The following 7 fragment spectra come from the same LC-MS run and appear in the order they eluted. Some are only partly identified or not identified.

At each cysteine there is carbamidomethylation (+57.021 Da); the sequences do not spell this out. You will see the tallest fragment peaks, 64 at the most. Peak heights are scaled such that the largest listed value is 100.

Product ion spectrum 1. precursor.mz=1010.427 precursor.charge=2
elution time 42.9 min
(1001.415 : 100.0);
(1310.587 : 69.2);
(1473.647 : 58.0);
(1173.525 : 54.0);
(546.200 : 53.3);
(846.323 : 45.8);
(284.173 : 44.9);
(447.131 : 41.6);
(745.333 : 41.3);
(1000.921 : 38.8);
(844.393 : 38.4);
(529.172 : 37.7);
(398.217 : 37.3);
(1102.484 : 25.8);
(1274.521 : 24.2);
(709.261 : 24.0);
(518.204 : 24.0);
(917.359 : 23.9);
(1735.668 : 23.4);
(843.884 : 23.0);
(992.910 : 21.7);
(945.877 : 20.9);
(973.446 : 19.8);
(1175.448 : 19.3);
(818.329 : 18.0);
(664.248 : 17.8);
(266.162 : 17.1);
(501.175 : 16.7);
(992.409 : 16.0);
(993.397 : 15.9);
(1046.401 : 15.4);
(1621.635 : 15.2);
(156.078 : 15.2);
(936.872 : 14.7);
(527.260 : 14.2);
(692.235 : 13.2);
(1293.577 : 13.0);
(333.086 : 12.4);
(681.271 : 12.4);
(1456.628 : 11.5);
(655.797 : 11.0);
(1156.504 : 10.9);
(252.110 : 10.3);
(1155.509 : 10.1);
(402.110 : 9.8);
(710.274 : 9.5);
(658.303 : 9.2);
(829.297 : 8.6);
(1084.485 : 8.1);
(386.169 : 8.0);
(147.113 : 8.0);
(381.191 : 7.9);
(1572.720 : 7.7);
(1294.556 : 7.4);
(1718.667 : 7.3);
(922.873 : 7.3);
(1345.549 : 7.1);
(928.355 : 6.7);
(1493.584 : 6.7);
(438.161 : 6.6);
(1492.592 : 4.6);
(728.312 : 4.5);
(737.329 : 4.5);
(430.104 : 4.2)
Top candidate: CGDNVYHAEEVSMENHK selected as M+1
How sure: high, 99%
Ion assignments: 147.113 is y1; 252.110 is internal NH; 266.162 is y2-18; 284.173 is y2; 333.086 is b3; 381.191 is y3-17; 386.169 is internal GDNV; 398.217 is y3; 430.104 is b4-17; 447.131 is b4; 518.204 is a5; 527.260 is y4; 529.172 is b5-17; 546.200 is b5; 655.797 is y11^2+; 658.303 is y5; 681.271 is b12^2+; 692.235 is b6-17; 709.261 is b6; 728.312 is y6-17; 737.329 is y12^2+; 745.333 is y6; 818.329 is a7; 829.297 is b7-17; 843.884 is y14^2+; 844.393 is y7; 846.323 is b7; 917.359 is b8; 928.355 is b16-17^2+; 936.872 is b16^2+; 973.446 is y8; 1000.921 is prec-18^2+; 1001.415 is prec-17^2+; 1046.401 is b9; 1084.485 is y9-18; 1102.484 is y9; 1155.509 is y10-18; 1156.504 is y10-17; 1173.525 is y10; 1175.448 is b10; 1274.521 is b11; 1310.587 is y11; 1456.628 is y12-17; 1473.647 is y12; 1492.592 is b13; 1493.584 is b13 iso1; 1572.720 is y13; 1621.635 is b14; 1735.668 is b15

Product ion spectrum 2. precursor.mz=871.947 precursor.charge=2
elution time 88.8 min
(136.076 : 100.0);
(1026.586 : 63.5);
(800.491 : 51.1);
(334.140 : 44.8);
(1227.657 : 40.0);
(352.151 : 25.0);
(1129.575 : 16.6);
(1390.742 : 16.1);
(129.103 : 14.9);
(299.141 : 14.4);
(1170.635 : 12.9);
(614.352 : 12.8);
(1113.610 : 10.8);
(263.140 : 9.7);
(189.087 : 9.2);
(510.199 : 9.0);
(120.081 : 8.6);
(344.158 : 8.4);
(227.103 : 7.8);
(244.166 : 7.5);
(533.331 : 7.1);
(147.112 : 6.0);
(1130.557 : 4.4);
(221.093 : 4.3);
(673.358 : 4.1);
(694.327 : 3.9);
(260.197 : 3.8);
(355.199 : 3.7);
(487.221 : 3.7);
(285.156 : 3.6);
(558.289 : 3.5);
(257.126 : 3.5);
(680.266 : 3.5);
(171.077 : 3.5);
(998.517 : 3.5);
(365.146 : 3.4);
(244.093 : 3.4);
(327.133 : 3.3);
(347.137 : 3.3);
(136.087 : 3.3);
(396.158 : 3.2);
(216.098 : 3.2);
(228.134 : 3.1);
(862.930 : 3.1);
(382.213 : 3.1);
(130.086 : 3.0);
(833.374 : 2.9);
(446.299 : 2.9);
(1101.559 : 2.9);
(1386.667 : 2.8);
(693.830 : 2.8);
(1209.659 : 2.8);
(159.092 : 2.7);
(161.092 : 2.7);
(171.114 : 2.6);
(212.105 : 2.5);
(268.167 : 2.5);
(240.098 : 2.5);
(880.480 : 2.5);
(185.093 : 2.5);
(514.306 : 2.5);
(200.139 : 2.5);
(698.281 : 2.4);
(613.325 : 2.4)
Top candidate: TSYYGGSPEPGLSSVIK selected as M+1
How sure: high, 99%
Ion assignments: 129.103 is y1-18; 130.086 is y1-17; 136.076 is Y immonium; 147.112 is y1; 161.092 is a2; 171.077 is b2-18; 171.114 is internal GL; 185.093 is internal SP; 189.087 is b2; 221.093 is internal YG; 227.103 is internal PE; 260.197 is y2; 268.167 is internal PGL; 299.141 is internal YY-28; 327.133 is internal YY; 334.140 is b3-18; 352.151 is b3; 355.199 is internal PGLS; 365.146 is internal YGGS; 446.299 is y4; 533.331 is y5; 698.281 is b7-18; 800.491 is y8; 862.930 is prec-17^2+; 1026.586 is y10; 1113.610 is y11; 1170.635 is y12; 1209.659 is y13-18; 1227.657 is y13

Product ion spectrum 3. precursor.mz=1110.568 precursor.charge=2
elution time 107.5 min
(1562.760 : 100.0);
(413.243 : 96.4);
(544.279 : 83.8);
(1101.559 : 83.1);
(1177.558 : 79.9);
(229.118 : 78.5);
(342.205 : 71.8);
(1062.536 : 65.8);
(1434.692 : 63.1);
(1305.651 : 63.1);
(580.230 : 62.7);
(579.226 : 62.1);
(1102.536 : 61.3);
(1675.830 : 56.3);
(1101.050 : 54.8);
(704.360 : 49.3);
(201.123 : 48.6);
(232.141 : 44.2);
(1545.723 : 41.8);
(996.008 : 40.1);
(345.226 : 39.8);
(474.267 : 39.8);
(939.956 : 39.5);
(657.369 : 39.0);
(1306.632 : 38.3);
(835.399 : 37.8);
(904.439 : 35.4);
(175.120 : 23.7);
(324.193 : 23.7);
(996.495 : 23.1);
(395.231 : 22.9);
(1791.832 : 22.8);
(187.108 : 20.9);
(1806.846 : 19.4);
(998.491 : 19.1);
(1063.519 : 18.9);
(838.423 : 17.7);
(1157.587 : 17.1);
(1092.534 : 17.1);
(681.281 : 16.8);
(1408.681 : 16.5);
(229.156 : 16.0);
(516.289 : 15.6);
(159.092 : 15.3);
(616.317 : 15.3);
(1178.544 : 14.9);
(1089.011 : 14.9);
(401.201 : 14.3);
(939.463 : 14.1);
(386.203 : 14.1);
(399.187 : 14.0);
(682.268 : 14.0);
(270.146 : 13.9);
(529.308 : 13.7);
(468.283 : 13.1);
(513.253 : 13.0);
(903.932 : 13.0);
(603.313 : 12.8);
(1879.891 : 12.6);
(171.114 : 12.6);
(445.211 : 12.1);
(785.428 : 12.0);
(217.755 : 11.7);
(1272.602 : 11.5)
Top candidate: EVLAMIQEKDNLMTEELGR selected as M+1
How sure: high, 99%
Ion assignments: 171.114 is internal LG; 175.120 is y1; 201.123 is a2; 229.118 is b2; 232.141 is y2; 324.193 is b3-18; 342.205 is b3; 345.226 is y3; 386.203 is internal QEK; 395.231 is b4-18; 413.243 is b4; 474.267 is y4; 516.289 is a5; 544.279 is b5; 603.313 is y5; 657.369 is b6; 704.360 is y6; 785.428 is b7; 835.399 is y7; 838.423 is y14^2+; 903.932 is y15^2+; 904.439 is y15^2+ iso1; 939.463 is y16^2+; 996.008 is y17^2+; 1062.536 is y9; 1101.050 is prec-18^2+; 1101.559 is prec-17^2+; 1157.587 is b10; 1177.558 is y10; 1305.651 is y11; 1434.692 is y12; 1545.723 is y13-17; 1562.760 is y13; 1675.830 is y14; 1806.846 is y15

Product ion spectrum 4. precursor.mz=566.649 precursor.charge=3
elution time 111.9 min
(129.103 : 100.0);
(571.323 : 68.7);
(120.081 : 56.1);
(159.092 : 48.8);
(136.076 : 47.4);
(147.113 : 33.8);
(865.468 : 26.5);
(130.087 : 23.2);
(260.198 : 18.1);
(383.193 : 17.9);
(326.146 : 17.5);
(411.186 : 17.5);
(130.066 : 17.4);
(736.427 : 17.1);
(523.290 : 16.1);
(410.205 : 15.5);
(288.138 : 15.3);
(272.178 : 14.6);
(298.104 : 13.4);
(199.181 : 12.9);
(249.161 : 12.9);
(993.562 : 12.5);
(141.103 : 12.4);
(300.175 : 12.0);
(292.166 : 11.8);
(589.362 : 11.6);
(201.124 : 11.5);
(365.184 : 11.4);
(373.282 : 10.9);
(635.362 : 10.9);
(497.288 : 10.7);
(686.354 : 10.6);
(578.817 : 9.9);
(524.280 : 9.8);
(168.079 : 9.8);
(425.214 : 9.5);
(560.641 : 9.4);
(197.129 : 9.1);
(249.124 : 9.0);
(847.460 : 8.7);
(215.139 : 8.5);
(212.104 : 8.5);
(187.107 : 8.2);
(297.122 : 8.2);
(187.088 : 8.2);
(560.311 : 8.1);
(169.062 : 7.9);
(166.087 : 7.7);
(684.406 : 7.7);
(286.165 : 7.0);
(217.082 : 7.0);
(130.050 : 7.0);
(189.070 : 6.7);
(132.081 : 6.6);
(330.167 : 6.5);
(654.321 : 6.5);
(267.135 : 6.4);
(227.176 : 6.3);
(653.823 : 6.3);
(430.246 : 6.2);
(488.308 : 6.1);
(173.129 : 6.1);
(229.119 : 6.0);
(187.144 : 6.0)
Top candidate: QGEILYKEFTDIIK selected as M+1
How sure: high, 99%
Ion assignments: 120.081 is F immonium; 129.103 is y1-18; 130.087 is y1-17; 136.076 is Y immonium; 147.113 is y1; 168.079 is b2-18; 169.062 is b2-17; 187.144 is y3^2+; 199.181 is internal IL-28; 201.124 is internal DI-28; 217.082 is internal TD; 227.176 is internal IL; 229.119 is internal DI; 249.124 is internal FT; 260.198 is y2; 292.166 is internal YK; 297.122 is b3-18; 298.104 is b3-17; 330.167 is internal TDI; 373.282 is y3; 410.205 is b4-18; 411.186 is b4-17; 488.308 is y4; 497.288 is y8^2+; 523.290 is b5-18; 560.311 is prec-18^3+; 560.641 is prec-17^3+; 578.817 is y9^2+; 589.362 is y5; 635.362 is y10^2+; 653.823 is b11-18^2+; 654.321 is b11-18^2+ iso1; 686.354 is b6-18; 736.427 is y6; 847.460 is y7-18; 865.468 is y7; 993.562 is y8

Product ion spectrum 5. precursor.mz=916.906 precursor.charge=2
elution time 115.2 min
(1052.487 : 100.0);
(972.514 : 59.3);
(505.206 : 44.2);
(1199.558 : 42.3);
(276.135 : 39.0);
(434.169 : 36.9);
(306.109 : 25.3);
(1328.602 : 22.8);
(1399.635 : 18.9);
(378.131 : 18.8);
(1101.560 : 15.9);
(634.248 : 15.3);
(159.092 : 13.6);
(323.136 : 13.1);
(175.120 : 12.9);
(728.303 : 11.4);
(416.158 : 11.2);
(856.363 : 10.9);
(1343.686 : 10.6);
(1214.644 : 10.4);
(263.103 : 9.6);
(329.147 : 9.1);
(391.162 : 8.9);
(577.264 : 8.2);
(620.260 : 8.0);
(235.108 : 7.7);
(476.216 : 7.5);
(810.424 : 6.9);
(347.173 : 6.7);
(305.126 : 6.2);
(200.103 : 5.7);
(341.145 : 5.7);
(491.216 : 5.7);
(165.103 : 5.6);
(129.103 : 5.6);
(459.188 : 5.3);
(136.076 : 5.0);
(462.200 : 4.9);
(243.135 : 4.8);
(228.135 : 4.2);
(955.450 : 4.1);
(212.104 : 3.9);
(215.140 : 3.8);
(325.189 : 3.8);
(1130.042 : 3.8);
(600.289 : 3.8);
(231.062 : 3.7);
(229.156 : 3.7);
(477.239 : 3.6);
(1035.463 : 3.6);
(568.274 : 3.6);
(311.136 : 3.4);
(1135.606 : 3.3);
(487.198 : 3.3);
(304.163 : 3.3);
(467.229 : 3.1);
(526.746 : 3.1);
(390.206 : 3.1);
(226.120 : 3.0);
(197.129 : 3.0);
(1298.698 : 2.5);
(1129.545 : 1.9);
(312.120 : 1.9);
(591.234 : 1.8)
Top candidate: [+43.0058]-DFQAEFPVQCTYER
How sure: fairly high, 85%
Ion assignments: 136.076 is Y immonium; 175.120 is y1; 197.129 is internal PV; 200.103 is internal QA; 228.135 is internal VQ; 276.135 is internal FQ; 304.163 is y2; 306.109 is b2; 311.136 is internal QAE-18; 325.189 is internal PVQ; 329.147 is internal QAE; 347.173 is internal FQA; 416.158 is b3-18; 434.169 is b3; 467.229 is y3; 476.216 is internal FQAE; 487.198 is b4-18; 505.206 is b4; 526.746 is y8^2+; 568.274 is y4; 634.248 is b5; 728.303 is y5; 856.363 is y6; 1035.463 is y8-17; 1052.487 is y8; 1199.558 is y9; 1328.602 is y10; 1399.635 is y11

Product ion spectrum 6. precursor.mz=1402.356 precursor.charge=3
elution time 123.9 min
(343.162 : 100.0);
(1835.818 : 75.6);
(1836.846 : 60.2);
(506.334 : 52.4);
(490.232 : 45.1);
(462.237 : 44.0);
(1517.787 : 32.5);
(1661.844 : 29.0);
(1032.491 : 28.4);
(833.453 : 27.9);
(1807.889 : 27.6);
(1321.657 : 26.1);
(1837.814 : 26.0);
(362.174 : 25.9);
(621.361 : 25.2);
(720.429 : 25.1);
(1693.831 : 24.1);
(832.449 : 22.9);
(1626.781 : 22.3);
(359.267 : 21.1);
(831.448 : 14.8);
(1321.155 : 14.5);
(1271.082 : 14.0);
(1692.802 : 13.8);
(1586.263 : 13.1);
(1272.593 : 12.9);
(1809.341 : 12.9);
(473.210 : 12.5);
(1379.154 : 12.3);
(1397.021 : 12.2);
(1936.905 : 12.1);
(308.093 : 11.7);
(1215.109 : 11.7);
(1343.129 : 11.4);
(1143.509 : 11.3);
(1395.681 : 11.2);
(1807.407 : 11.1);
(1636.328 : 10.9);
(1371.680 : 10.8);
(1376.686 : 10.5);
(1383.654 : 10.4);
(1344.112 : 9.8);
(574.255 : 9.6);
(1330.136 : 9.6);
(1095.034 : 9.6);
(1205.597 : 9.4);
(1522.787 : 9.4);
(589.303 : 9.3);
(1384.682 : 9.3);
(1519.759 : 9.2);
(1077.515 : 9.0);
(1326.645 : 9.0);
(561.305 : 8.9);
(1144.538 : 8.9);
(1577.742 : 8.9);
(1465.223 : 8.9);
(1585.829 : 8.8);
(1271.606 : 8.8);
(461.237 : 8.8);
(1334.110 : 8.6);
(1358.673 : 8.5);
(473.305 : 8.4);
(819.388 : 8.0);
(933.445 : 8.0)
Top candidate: VQDFVTENVELCQPDKIHICDGSPEENQSLVDFLVK selected as M+3
How sure: medium, 80%
Alternatives: VQDFVTENVELCQ[+0.9840]PDKIHICDGSPEENQSLVDFLVK selected as M+2 (very low, 5%)
Ion assignments, taking the likeliest candidate: 343.162 is b3; 359.267 is y3; 362.174 is internal DFV; 462.237 is a4; 473.210 is b4-17; 490.232 is b4; 506.334 is y4; 561.305 is a5; 589.303 is b5; 621.361 is y5; 720.429 is y6; 819.388 is b7; 933.445 is b8; 1032.491 is b9; 1205.597 is y21-18^2+; 1271.082 is b21^2+; 1334.110 is b23-18^2+; 1343.129 is b23^2+; 1384.682 is y24^2+; 1395.681 is prec-17^3+; 1517.787 is y13; 1626.781 is y28-17^2+; 1661.844 is y15; 1936.905 is y17

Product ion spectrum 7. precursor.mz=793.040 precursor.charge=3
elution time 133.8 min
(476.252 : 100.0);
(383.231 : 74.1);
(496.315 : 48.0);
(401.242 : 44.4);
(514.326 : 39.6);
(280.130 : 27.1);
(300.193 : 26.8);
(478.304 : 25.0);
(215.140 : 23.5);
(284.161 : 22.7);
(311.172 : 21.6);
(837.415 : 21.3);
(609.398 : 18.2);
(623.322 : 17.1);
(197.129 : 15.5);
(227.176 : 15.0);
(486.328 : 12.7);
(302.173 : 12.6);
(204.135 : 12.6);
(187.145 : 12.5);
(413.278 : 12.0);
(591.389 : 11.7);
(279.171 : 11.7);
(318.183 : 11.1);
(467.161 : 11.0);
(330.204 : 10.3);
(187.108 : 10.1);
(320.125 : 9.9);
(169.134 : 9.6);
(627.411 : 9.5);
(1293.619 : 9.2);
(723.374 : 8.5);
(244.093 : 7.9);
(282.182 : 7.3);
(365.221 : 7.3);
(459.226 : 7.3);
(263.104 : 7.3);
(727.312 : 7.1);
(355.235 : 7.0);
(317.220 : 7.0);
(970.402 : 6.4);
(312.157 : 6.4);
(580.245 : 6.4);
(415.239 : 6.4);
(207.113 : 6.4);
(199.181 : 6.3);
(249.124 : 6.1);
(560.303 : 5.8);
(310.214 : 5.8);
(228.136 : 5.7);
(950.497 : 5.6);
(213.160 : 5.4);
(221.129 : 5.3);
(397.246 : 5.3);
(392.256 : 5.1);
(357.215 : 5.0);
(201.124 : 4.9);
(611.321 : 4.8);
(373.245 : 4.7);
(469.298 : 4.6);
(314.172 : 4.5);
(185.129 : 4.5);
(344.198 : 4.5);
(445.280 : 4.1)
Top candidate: DGFM[+15.9949]LFDQIGDGNINYDQIGK selected as M+1
How sure: high, 99%
Ion assignments: 187.108 is y2-17; 204.135 is y2; 300.193 is y3-17; 317.220 is y3; 320.125 is b3; 445.280 is y4; 467.161 is b4; 560.303 is y5; 580.245 is b5; 723.374 is y6; 727.312 is b6; 837.415 is y7; 950.497 is y8; 970.402 is b8; 1293.619 is y12

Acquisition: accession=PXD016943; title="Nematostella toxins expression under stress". Origin (species): Nematostella vectensis. The study asks how abiotic stress affects venom (toxin) production in the sea anemone Nematostella vectensis from populations along a latitudinal cline. For proteomics, female polyps from a Massachusetts and a North Carolina population were exposed to a combined stress (heat, salinity, UV) or kept at control conditions, and their proteomes were compared by label-free quantification, with control and stress samples run in pairs and technical triplicates. Experimental condition: material: whole polyps (3 females pooled); strain: North Carolina population; treatment: control (20 °C, normal conditions). Enzyme: trypsin. Data were collected with HCD fragmentation on Q Exactive.